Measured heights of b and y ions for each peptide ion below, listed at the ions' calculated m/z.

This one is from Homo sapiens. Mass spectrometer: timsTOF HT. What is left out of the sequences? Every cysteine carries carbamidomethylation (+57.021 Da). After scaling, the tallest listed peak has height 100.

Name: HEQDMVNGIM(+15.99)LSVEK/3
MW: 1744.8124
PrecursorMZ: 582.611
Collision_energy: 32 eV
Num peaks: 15
276.155 50 y2
395.167 36 b3
418.233 20 y7²⁺
456.187 88 b8²⁺
462.256 52 y4
510.194 78 b4
575.340 59 y5
641.235 100 b5
722.375 72 y6
740.303 39 b6
835.459 50 y7
854.346 20 b7
892.481 39 y8
911.368 47 b8
1006.524 39 y9

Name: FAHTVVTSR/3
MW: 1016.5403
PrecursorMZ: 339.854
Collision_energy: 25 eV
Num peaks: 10
262.151 25 y2
356.172 20 b3
363.199 100 y3
400.225 21 y7²⁺
457.219 34 b4
462.267 23 y4
556.288 22 b5
561.336 18 y5
662.383 20 y6
799.442 9 y7

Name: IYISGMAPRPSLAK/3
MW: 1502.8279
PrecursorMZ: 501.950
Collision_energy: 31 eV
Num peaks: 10
331.234 60 y3
515.319 58 y5
557.805 92 y11²⁺
614.348 64 y12²⁺
695.879 68 y13²⁺
768.473 62 y7
839.510 100 y8
970.550 59 y9
1027.572 53 y10
1114.604 64 y11

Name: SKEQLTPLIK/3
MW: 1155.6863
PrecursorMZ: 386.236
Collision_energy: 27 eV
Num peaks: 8
260.197 31 y2
345.177 97 b3
373.281 100 y3
470.334 36 y4
471.287 45 y8²⁺
473.235 47 b4
571.381 51 y5
586.320 42 b5

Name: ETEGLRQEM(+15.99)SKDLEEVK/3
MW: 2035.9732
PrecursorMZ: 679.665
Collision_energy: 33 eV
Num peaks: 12
617.350 76 y5
653.309 84 b11²⁺
676.324 65 y11²⁺
710.822 78 b12²⁺
732.377 57 y6
767.364 76 b13²⁺
839.427 83 y14²⁺
896.407 73 b15²⁺
903.949 50 y15²⁺
945.941 100 b16²⁺
947.504 80 y8
954.473 56 y16²⁺

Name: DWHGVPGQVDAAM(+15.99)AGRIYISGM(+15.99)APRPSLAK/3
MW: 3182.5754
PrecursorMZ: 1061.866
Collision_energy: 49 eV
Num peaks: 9
439.172 34 b3
496.194 52 b4
595.262 43 b5
832.884 95 b16²⁺
1047.053 100 y20²⁺
1295.167 81 y25²⁺
1335.139 45 b25²⁺
1344.702 83 y26²⁺
1373.212 31 y27²⁺

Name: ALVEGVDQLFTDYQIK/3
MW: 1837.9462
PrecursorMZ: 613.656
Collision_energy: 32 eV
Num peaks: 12
388.255 75 y3
413.239 76 b4
457.735 81 y7²⁺
551.319 84 y4
569.329 47 b6
666.346 96 y5
685.354 68 y11²⁺
767.393 100 y6
812.415 34 b8
914.462 92 y7
925.499 67 b9
1027.546 51 y8

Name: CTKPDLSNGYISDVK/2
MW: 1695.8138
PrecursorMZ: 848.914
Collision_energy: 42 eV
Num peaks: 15
262.086 95 b2
361.208 71 y3
390.181 97 b3
448.240 73 y4
561.324 62 y5
602.260 79 b5
724.388 71 y6
781.409 40 y7
802.376 81 b7
895.452 44 y8
916.419 75 b8
982.484 100 y9
1095.568 57 y10
1249.588 95 b11
1307.648 83 y12

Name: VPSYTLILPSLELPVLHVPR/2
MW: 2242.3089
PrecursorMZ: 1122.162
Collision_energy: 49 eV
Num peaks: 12
508.299 100 y4
548.271 69 b5
661.356 60 b6
774.440 73 b7
817.504 64 y7
887.524 53 b8
984.576 40 b9
1059.631 42 y9
1172.715 70 y10
1259.747 48 y11
1356.800 35 y12
1696.052 43 y15

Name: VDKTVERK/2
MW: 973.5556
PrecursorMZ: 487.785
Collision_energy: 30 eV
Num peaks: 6
303.214 38 y2
343.198 32 b3
531.325 22 y4
632.373 100 y5
760.468 28 y6
875.495 53 y7

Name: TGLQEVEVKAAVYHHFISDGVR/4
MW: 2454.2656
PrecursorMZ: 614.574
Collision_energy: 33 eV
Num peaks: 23
272.160 44 b3
331.209 30 y3
465.743 83 y8²⁺
529.262 34 b5
533.268 27 y5
534.273 70 y9²⁺
615.804 56 y10²⁺
628.330 35 b6
646.352 54 y6
665.339 36 y11²⁺
700.857 100 y12²⁺
736.376 24 y13²⁺
757.373 35 b7
793.420 33 y7
800.423 43 y14²⁺
849.957 72 y15²⁺
905.468 33 b16²⁺
914.479 27 y16²⁺
930.479 28 y8
964.013 32 y17²⁺
1067.538 25 y9
1126.610 25 b11
1230.601 20 y10